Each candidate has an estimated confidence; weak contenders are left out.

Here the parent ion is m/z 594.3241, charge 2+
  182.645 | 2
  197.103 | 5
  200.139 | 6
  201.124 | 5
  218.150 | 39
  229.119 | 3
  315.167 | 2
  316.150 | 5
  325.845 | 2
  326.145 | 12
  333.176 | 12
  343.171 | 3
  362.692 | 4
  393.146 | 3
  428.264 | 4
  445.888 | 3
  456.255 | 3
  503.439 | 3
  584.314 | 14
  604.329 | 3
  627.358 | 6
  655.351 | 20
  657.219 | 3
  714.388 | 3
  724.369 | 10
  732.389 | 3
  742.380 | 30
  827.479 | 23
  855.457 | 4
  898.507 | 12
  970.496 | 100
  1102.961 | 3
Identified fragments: y2 +AK 218.150; y3 +D 333.176; y6 +ASI 604.329; y7 +Q 732.389; b3 +GRE 343.171; b4 +L 456.255; b5 +Q 584.314; b6 +A 655.351; b7 +S 742.380; b8 +I 855.457; b9 +D 970.496; y2-18 200.139; y2-17 201.124; y3-18 315.167; y3-17 316.150; b2-17 197.103; b3-17 326.145; b7-18 724.369; b7-18^2+ 362.692; a4 428.264; a6 627.358; a7 714.388; int ID 229.119
Likeliest peptide: GRELQASIDAK - 0.99
Mods: none
Formula: C49H86N16O18
Error: +2.6 ppm
Matched intensity: 85%
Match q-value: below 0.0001
Protein match: Uncharacterized protein (LMXM_01_0540, E9AJE1)
Position in protein: 225-235
Protein's organism: Leishmania mexicana
Neutral mass: 1186.634 Da
Order not fixed by the main ion series: G1-E3, A10-K11

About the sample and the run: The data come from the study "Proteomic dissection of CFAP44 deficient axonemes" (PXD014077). Material from Leishmania mexicana MHOM/GT/2001/U1103 was analysed. Conditions of this sample: strain: MHOM/GT/2001/U1103 Cas9 T7; material: flagellar skeletons (axonemes) of promastigotes; genotype: parental (Cas9 T7); extract: detergent- and salt-insoluble flagellar skeleton fraction. The proteins underwent trypsin digestion. The fragmentation method was HCD, and the measurements were made on Q Exactive.